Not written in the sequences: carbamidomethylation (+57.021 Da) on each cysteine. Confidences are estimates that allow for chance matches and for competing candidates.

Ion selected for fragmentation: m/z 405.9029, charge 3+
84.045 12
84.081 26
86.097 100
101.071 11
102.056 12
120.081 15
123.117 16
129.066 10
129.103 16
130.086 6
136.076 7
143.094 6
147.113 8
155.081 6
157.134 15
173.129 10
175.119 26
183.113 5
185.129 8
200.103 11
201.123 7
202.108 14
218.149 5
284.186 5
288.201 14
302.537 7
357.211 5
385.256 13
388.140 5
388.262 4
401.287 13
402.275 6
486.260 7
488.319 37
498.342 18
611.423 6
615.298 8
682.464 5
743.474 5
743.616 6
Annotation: y1 = 175.119; y2 = 288.201; y3 = 401.287; y4 = 488.319; b3 = 357.211; b4 = 486.260; b5 = 615.298; int(LS-CO) = 173.129; int(LS-H2O) = 183.113; int(LS) = 201.123; immonium E-H2O = 84.045; immonium K-NH3 = 84.081; immonium L/I = 86.097; immonium E = 102.056
Best candidate: KVEEELSLLR
Estimated probability: 0.99
Modifications: none | Formula: C53H94N14O18 | Precursor mass error: -0.1 ppm | Explained intensity: 55% | Bond coverage: 7 of 9 | From protein: Dense granule protein 3 (GRA3, B6KEU8) | Residues: 114-123 | Taxon: Toxoplasma gondii | Observed mass: 1214.687 Da | Order taken from the database: K1-E3

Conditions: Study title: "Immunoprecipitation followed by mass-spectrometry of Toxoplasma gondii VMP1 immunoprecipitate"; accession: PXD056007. The sample was prepared from Toxoplasma gondii RH. Sample conditions: strain: RH TIR1; material: tachyzoites grown in human foreskin fibroblasts; genotype: VMP1 auxin-inducible degron, HA-tagged; treatment: no auxin (IAA); time: 48 h post-infection; extract: anti-HA immunoprecipitate. Digestion: trypsin. Mass spectrometer: Q Exactive HF. Fragmentation method: HCD.